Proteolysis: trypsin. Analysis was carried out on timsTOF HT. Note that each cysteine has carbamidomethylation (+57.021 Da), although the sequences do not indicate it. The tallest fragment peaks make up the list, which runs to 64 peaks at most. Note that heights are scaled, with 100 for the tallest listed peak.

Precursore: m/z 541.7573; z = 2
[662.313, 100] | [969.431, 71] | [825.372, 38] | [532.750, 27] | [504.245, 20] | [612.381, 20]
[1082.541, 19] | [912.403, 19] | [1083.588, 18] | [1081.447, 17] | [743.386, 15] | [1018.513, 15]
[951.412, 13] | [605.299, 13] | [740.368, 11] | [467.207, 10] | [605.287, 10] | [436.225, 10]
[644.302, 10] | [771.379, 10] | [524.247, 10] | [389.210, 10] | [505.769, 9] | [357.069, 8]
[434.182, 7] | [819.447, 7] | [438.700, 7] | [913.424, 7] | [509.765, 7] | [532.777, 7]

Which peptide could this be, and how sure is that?
* IGSYGTDVDR [almost certain, 99%]

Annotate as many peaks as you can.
{"389.210": "y3", "504.245": "y4", "605.287": "y5", "662.313": "y6", "825.372": "y7", "912.403": "y8", "969.431": "y9", "644.302": "y6-H2O", "951.412": "y9-H2O", "532.750": "p-H2O 2+"}

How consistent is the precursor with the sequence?
Using the theoretical m/z of 541.7593, one obtains an error of -3.7 ppm.

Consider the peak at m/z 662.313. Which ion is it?
At m/z 662.313 the ion is y6, which denotes the last 6 residues (GTDVDR), charge 1+.

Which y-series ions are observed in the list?
y3, y4, y5, y6, y7, y8 and y9.